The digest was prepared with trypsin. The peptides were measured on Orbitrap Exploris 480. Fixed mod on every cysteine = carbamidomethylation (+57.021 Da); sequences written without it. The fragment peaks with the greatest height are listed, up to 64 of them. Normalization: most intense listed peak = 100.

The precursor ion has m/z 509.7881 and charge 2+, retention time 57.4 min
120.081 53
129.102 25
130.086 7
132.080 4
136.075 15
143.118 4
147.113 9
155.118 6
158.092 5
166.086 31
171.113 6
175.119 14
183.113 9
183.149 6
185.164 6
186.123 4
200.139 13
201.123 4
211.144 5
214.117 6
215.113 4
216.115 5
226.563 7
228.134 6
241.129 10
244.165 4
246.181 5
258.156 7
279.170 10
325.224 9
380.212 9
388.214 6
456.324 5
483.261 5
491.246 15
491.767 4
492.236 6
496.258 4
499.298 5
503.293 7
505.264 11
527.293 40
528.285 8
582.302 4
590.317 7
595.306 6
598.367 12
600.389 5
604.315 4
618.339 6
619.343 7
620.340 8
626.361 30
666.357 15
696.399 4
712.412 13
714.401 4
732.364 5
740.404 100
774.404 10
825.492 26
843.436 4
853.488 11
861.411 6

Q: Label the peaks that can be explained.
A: y1 +F (166.086), y2 +L (279.170), b2 +TR (258.156), b5 +PTA (527.293), b6 +V (626.361), b7 +N (740.404), b8 +L (853.488), b2-NH3 (241.129), a5 (499.298), a6 (598.367), a7 (712.412), a8 (825.492), int AV-CO (143.118), int AV (171.113), int VN-CO (186.123), int NL-CO (200.139), int VN (214.117), int NL (228.134), imm(F) (120.081)

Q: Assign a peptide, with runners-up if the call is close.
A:
  TRPTAVNLF (0.98)

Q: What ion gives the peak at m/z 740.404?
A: The peak at m/z 740.404 comes from b7, that is, the first 7 residues (TRPTAVN), charge 1+.

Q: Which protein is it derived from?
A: Methylthioribose-1-phosphate isomerase (mtnA, H9U9M0), residues 99 to 107.